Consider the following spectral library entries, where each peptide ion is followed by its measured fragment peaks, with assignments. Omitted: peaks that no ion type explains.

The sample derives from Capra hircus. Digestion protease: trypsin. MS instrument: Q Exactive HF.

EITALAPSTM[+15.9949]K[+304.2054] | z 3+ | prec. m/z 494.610
102.055|15.7 [a1] 215.139|100.0 [a2] 225.124|13.6 [b2-H2O] 243.134|13.5 [b2] 286.176|27.6 [int(ITA)] 326.171|26.9 [b3-H2O] 397.209|21.4 [b4-H2O] 442.243|19.0 [y5++]
451.314|49.9 [y1] 534.350|18.3 [y2-CH4SO] 598.349|13.3 [y2] 635.400|12.3 [y3-CH4SO] 722.431|17.3 [y4-CH4SO] 786.427|11.6 [y4] 819.482|13.6 [y5-CH4SO]
Match probability: 0.99

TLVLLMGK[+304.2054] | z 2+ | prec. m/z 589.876
104.053|2.6 [imm. M] 185.165|12.7 [int(LV-CO)] 187.144|77.6 [a2] 197.129|3.2 [b2-H2O] 199.180|7.5 [int(LL-CO)] 213.160|20.7 [int(LV)] 215.139|100.0 [b2] 227.176|6.5 [int(LL)]
296.196|5.2 [b3-H2O] 314.208|41.2 [b3] 326.245|3.8 [int(LVL)] 409.282|3.2 [b4-H2O] 427.293|7.5 [b4] 451.315|11.1 [y1] 508.336|34.7 [y2] 639.377|28.6 [y3]
752.463|15.5 [y4] 865.549|7.2 [y5]
Match probability: 0.99

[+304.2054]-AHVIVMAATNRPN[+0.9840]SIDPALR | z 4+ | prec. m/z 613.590
110.071|66.1 [imm. H] 169.097|5.9 [int(PA)] 175.119|22.6 [y1] 185.165|7.5 [int(VI-CO)] 213.160|5.2 [int(VI)] 257.156|89.4 [b2++] 271.177|5.0 [y2-NH3] 306.690|39.3 [b3++]
363.232|13.5 [b4++] 376.246|58.3 [b1] 412.767|5.7 [b5++] 439.267|10.3 [y4-NH3] 456.293|100.0 [y4] 485.310|10.8 [a2] 513.305|45.2 [b2] 528.229|3.6 [int(PN[+0.9840]SID)]
748.893|4.3 [y14++] 771.435|13.0 [y7] 814.412|4.6 [y15++] 863.947|4.3 [y16++] 983.517|4.8 [y9]
Match probability: 0.90

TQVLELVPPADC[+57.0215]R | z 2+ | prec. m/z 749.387
101.071|6.9 [imm. Q] 158.094|4.8 [y1-NH3] 175.118|10.7 [y1] 185.165|8.6 [int(VL-CO)] 212.103|6.7 [b2-H2O] 213.088|5.2 [b2-NH3] 213.160|13.3 [int(VL)] 215.139|5.1 [int(LE-CO)]
230.113|100.0 [b2] 243.135|14.1 [int(LE)] 318.124|4.7 [y2-NH3] 329.181|28.9 [b3] 335.149|79.8 [y2] 342.202|10.9 [int(VLE)] 356.216|6.2 [int(LEL)] 381.178|7.9 [int(PPAD)]
425.236|5.0 [b4-NH3] 442.265|5.4 [b4] 601.238|4.5 [y5-NH3] 618.267|9.9 [y5] 697.309|4.7 [y6-H2O] 698.292|24.6 [y6-NH3] 715.318|87.5 [y6] 814.389|16.6 [y7]
927.468|15.3 [y8] 1056.516|14.9 [y9] 1169.603|11.2 [y10] 1268.658|5.4 [y11]
Match probability: 0.99

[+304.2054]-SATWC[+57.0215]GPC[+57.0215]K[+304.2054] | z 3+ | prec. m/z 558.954
127.087|21.0 [int(GP-CO)] 133.043|40.5 [imm. C(cam)] 155.082|10.0 [int(GP)] 159.092|100.0 [imm. W] 230.095|7.5 [int(PC[+57.0215]-CO)] 258.091|5.2 [int(PC[+57.0215])] 305.208|13.3 [tag ion] 354.702|22.2 [y3++]
392.241|24.6 [b1] 435.284|7.8 [a2] 445.269|10.8 [b2-H2O] 451.314|36.6 [y1] 463.279|36.6 [b2] 536.331|9.4 [a3] 546.316|39.8 [b3-H2O] 564.326|46.6 [b3]
611.345|32.8 [y2] 708.400|17.8 [y3] 765.417|19.2 [y4]
Match probability: 0.99